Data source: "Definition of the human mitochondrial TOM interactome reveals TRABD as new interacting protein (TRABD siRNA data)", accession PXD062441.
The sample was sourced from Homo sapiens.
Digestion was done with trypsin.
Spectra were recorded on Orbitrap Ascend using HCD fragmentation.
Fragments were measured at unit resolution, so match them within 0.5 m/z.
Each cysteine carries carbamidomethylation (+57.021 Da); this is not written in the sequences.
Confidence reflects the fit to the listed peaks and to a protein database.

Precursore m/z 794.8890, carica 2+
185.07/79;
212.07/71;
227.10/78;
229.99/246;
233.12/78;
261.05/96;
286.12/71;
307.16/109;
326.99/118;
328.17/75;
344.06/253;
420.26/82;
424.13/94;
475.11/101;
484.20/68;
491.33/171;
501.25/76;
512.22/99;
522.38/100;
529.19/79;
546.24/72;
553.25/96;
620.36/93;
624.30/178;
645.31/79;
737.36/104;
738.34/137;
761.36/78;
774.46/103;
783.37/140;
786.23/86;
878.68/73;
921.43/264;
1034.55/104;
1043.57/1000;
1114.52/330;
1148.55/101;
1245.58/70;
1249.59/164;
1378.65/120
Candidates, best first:
- LPETNLFETEETR[Label:13C(6)15N(4)] | confident, 99%
Mods: a heavy SILAC label on R13
Elemental formula: C62[13C]6H107N13[15N]4O26
Calculated mass: 1587.7656 Da
Precursor mass error: -1.3 ppm
Bonds covered: 10 of 12
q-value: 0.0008
From protein: Lysine--tRNA ligase (KARS1, Q15046)
Organism: Homo sapiens
Residues whose order the peaks leave open: T9-E11
Fragment ions: y1 (185.07) | y2 (286.12) | y5 (645.31) | y12^2 (738.34) | y6 (774.46) | parent-H2O^2 (786.23) | y7 (921.43) | y8 (1034.55) | y9 (1148.55) | y10 (1249.59) | y11 (1378.65)